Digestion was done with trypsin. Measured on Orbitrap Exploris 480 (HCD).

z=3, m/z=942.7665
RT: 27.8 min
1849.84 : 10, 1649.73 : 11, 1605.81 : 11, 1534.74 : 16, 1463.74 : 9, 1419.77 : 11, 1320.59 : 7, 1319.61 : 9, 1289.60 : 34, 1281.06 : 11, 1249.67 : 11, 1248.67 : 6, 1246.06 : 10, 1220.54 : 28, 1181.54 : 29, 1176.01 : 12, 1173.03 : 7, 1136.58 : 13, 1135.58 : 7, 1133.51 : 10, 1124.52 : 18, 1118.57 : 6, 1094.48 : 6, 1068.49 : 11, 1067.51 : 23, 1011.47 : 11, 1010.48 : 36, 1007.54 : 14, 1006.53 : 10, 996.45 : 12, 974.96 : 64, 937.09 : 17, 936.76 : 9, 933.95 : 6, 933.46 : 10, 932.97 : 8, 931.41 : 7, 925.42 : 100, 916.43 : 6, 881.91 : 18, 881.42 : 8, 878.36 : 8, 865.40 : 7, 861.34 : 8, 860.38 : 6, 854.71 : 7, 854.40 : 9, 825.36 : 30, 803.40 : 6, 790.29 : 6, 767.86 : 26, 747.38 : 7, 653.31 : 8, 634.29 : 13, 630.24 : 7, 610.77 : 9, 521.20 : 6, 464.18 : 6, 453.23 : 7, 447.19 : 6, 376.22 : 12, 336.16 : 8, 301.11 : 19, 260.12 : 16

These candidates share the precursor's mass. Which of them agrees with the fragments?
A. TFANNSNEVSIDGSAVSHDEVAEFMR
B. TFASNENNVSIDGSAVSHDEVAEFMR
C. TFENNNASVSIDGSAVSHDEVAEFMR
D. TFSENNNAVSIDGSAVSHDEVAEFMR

D, which is TFSENNNAVSIDGSAVSHDEVAEFMR.

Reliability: 90%
Labelled peaks:
mz,ion
336.16,b3
447.19,b4-H2O
453.23,y3
610.77,y10++
653.31,y5
767.86,y14++
790.29,b7-NH3
825.36,y15++
861.34,b8-NH3
878.36,b8
881.42,y7
881.91,y16++
925.42,y17++
936.76,precursor-H2O+++
937.09,precursor-NH3+++
974.96,y18++
996.45,y8
1010.48,y19++
1067.51,y20++
1124.52,y21++
1133.51,y9
1173.03,y22-NH3++
1181.54,y22++
1220.54,y10
1246.06,y23++
1281.06,y24-NH3++
1319.61,y11
1649.73,y15
1849.84,y17
Likely interfering peptide: DGQYGLIEPHAPAIAATGT [z=2] - b3 301.11, b4 464.18, b5 521.20, b6 634.29, y11 1006.53, y12 1135.58